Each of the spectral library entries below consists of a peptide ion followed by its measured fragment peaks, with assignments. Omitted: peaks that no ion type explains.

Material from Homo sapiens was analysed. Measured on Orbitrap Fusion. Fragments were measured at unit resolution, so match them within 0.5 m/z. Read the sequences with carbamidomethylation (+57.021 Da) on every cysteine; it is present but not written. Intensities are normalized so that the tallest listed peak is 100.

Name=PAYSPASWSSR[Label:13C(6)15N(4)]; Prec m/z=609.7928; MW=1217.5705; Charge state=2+
| Mass | intensity (%) | label |
| ----- | ----- | ----- |
| 800.37 | 100 | y7+ |
| 169.02 | 89 | b2+ |
| 1050.45 | 72 | y9+ |
| 141.05 | 66 | a2+ |
| 887.40 | 57 | y8+ |
| 801.35 | 39 | y7+ isotope |
| 1051.46 | 34 | y9+ isotope |
| 136.08 | 31 | Imm-Y |
| 888.40 | 27 | y8+ isotope |
| 185.11 | 27 | y1+ |
| 1121.48 | 27 | y10+ |
| 332.12 | 20 | b3+ |
| 632.31 | 14 | y5+ |
| 342.16 | 12 | y3-NH3+ |
| 782.39 | 12 | y7-H2O+ |
| 703.29 | 12 | y6+ |
| 401.24 | 11 | b4-H2O+ |
| 419.15 | 10 | b4+ |
| 869.40 | 10 | y8-H2O+ |
| 1032.35 | 8 | y9-H2O+ |
| 545.29 | 8 | y4+ |
| 391.27 | 7 | a4+ |
| 341.16 | 6 | y3-H2O+ |
| 359.14 | 6 | y3+ |
| 272.17 | 6 | y2+ |
| 167.06 | 5 | y1-H2O+ |
| 1104.49 | 5 | y10-NH3+ |
Est. probability: 99%

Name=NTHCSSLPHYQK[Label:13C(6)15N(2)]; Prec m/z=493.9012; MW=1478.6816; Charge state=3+
| Mass | intensity (%) | label |
| ----- | ----- | ----- |
| 680.36 | 100 | y5+ |
| 137.10 | 93 | y1-H2O+ |
| 446.23 | 64 | y3+ |
| 340.72 | 62 | y5++ |
| 292.17 | 50 | y4++ |
| 583.27 | 48 | y4+ |
| 155.05 | 46 | y1+ |
| 136.12 | 44 | Imm-Y |
| 669.22 | 42 | b6-H2O+ |
| 681.37 | 38 | y5+ isotope |
| 447.23 | 26 | y3+ isotope |
| 687.19 | 24 | b6+ |
| 670.18 | 21 | b6-H2O+ isotope |
| 265.16 | 20 | y2-H2O+ or y6+++ |
| 283.18 | 20 | y2+ |
| 353.13 | 19 | b3+ |
| 513.16 | 16 | b4+ |
| 584.29 | 14 | y4+ isotope |
| 662.34 | 14 | y5-H2O+ |
| 782.29 | 13 | b7-H2O+ |
| 800.22 | 13 | b7+ |
| 600.16 | 13 | b5+ |
Est. probability: 99%